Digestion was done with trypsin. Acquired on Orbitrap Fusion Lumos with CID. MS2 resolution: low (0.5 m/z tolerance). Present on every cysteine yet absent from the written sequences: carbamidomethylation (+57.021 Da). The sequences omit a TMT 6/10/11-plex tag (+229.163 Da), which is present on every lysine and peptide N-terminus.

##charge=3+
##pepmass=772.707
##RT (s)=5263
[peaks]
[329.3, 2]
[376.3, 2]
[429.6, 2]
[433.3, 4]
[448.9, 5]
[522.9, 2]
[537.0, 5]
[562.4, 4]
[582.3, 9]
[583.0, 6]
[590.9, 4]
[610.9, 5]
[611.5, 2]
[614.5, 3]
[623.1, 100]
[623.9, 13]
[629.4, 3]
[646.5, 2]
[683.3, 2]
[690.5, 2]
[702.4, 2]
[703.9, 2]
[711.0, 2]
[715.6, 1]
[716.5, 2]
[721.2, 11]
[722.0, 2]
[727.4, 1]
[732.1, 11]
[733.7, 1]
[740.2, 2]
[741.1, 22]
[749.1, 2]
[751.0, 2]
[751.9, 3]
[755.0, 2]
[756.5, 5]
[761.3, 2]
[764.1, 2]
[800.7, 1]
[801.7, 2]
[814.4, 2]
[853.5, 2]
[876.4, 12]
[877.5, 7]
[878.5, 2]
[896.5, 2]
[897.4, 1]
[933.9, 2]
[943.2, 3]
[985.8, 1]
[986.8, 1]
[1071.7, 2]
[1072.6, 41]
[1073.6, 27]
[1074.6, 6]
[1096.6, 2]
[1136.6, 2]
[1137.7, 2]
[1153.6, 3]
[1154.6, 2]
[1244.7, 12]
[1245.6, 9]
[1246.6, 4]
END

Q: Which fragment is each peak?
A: 623.1: y8++, 1072.6: b8, 1073.6: b8 M+1, 876.4: b6, 1244.7: y8, 721.2: y10++, 1245.6: y8 M+1, 877.5: b6 M+1, 537.0: b8++, 433.3: y2, 562.4: y3, 629.4: b4, 716.5: b5

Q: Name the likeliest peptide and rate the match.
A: VDGQSCPVPM(ox)M(ox)YQEGK
ID confidence: almost certain, 99%

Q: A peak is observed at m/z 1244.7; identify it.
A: m/z 1244.7 corresponds to y8, i.e. the last 8 residues (PMMYQEGK), charge 1+.

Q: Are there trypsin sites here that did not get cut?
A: Count: 0.

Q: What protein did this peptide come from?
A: Antithrombin-III (Serpinc1, P32261), residues 275 to 290.

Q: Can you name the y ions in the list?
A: y2, y3, y8 and y10.